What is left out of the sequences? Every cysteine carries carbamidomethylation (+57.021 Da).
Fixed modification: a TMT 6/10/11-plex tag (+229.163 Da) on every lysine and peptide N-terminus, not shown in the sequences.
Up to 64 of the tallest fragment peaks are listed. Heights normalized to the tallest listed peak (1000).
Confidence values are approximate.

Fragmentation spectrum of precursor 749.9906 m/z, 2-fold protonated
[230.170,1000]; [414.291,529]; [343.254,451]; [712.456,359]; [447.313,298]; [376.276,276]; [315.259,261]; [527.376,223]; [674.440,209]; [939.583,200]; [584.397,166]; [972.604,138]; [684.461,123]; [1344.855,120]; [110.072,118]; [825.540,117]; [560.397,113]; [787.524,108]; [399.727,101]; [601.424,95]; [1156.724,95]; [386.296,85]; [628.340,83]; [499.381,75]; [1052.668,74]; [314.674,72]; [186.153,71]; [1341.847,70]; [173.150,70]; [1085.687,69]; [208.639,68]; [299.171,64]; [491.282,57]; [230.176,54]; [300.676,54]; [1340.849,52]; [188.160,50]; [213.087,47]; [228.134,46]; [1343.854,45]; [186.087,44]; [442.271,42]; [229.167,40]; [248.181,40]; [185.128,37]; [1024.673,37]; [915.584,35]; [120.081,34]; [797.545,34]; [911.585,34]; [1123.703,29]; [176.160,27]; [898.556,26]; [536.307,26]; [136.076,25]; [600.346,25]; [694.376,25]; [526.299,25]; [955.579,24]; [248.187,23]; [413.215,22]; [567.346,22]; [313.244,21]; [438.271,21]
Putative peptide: LALGQINIAK
Confidence: 99%
Mods: only the fixed ones | Elemental formula: C63[13C]8H125N15[15N]2O17 | Monoisotopic mass: 1497.9648 Da | Protein: GTP-binding protein 4 (GTPBP4, Q9BZE4) | Observed mass: 1497.967 Da | Residues the ladder does not order: none
Fragment assignments:
  185.128 int(AL)
  186.087 int(GQ)
  228.134 int(IN)
  230.170 intact tag
  299.171 int(LGQ)
  315.259 a(1)
  343.254 b(1)
  376.276 y(1)
  386.296 a(2)
  413.215 int(GQIN)
  414.291 b(2)
  447.313 y(2)
  499.381 a(3)
  527.376 b(3)
  560.397 y(3)
  584.397 b(4)
  674.440 y(4)
  684.461 a(5)
  712.456 b(5)
  787.524 y(5)
  797.545 a(6)
  825.540 b(6)
  898.556 y(6)-NH3
  911.585 a(7)
  915.584 y(6)
  939.583 b(7)
  955.579 y(7)-NH3
  972.604 y(7)
  1024.673 a(8)
  1052.668 b(8)
  1085.687 y(8)
  1123.703 b(9)
  1156.724 y(9)

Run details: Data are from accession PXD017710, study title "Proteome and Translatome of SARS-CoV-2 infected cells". The sample was taken from Homo sapiens. Sample conditions: run type: fraction series; material: cells; fraction: 8. Peptides were produced with trypsin as the protease. How were the spectra acquired? On Q Exactive HF, using HCD.